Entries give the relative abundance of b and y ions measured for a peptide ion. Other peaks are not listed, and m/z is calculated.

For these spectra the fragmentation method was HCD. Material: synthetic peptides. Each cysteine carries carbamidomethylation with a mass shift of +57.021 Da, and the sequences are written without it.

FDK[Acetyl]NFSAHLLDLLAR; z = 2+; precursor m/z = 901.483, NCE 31
175.119 [280] (y1); 246.156 [160] (y2); 359.240 [130] (y3); 433.208 [390] (b3); 472.324 [560] (y4); 475.793 [80] (y8^2); 547.251 [200] (b4); 554.827 [60] (y10^2); 587.351 [280] (y5); 628.362 [130] (y11^2);
685.383 [150] (y12^2); 694.320 [150] (b5); 700.435 [410] (y6); 770.436 [630] (y13^2); 813.519 [520] (y7); 827.949 [190] (y14^2); 950.578 [810] (y8); 989.448 [210] (b8); 1021.615 [540] (y9); 1102.532 [60] (b9);
1108.647 [1000] (y10); 1255.716 [330] (y11); 1330.643 [200] (b11); 1369.759 [460] (y12)

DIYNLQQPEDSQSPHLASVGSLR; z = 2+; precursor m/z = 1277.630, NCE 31
175.119 [130] (y1); 229.118 [190] (b2); 288.203 [30] (y2); 375.235 [60] (y3); 392.182 [190] (b3); 432.257 [360] (y4); 506.225 [530] (b4); 531.325 [150] (y5); 618.357 [460] (y6); 619.309 [580] (b5);
689.394 [490] (y7); 727.373 [20] (y14^2); 747.367 [150] (b6); 802.478 [210] (y8); 840.421 [240] (y16^2); 875.426 [190] (b7); 904.450 [20] (y17^2); 939.537 [80] (y9); 968.480 [30] (y18^2); 968.955 [60] (b17^2);
1025.022 [60] (y19^2); 1036.590 [610] (y10); 1082.043 [40] (y20^2); 1123.622 [300] (y11); 1163.575 [60] (y21^2); 1220.117 [20] (y22^2); 1251.680 [80] (y12); 1338.712 [360] (y13); 1453.739 [120] (y14); 1582.782 [40] (y15);
1679.835 [1000] (y16); 1752.782 [20] (b15); 1807.893 [110] (y17); 1865.866 [30] (b16); 1935.952 [70] (y18)

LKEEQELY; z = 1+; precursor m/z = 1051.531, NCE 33
182.081 [100] (y1); 242.186 [480] (b2); 295.165 [120] (y2); 371.229 [540] (b3); 500.271 [370] (b4); 552.266 [60] (y4); 628.330 [510] (b5); 757.373 [1000] (b6); 870.457 [980] (b7); 938.447 [200] (y7)

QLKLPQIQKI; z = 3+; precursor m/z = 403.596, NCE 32
132.102 [325] (y1); 242.150 [425] (b2); 251.173 [75] (y4^2); 260.197 [1000] (y2); 363.729 [125] (y6^2); 370.245 [475] (b3); 388.255 [475] (y3); 483.329 [125] (b4); 484.319 [125] (y8^2); 501.340 [300] (y4);
539.343 [175] (b9^2); 580.382 [250] (b5); 629.398 [75] (y5); 708.440 [75] (b6); 726.451 [375] (y6); 839.535 [50] (y7)

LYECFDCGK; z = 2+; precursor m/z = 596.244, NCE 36
147.113 [80] (y1); 204.134 [200] (y2); 277.155 [250] (b2); 364.165 [1000] (y3); 393.649 [20] (y6^2); 406.197 [30] (b3); 479.192 [510] (y4); 626.260 [450] (y5); 786.291 [510] (y6); 915.333 [520] (y7);
1078.397 [150] (y8)

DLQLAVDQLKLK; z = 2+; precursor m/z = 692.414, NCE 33
147.113 [110] (y1); 229.118 [500] (b2); 260.197 [150] (y2); 357.177 [860] (b3); 388.292 [210] (y3); 422.269 [30] (y7^2); 457.787 [30] (y8^2); 470.261 [230] (b4); 501.376 [110] (y4); 514.329 [30] (y9^2);
541.298 [170] (b5); 578.358 [60] (y10^2); 629.434 [200] (y5); 634.900 [20] (y11^2); 640.366 [100] (b6); 744.461 [390] (y6); 843.530 [520] (y7); 914.567 [1000] (y8); 996.536 [30] (b9); 1027.651 [660] (y9);
1155.710 [100] (y10); 1237.715 [30] (b11)

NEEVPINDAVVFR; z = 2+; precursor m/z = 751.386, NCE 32
175.119 [20] (y1); 244.093 [350] (b2); 322.187 [20] (y2); 373.135 [410] (b3); 421.256 [20] (y3); 472.204 [40] (b4); 515.788 [60] (y9^2); 520.324 [10] (y4); 591.361 [90] (y5); 706.388 [20] (y6);
820.431 [70] (y7); 933.515 [30] (y8); 1030.568 [1000] (y9); 1129.636 [90] (y10); 1258.679 [60] (y11)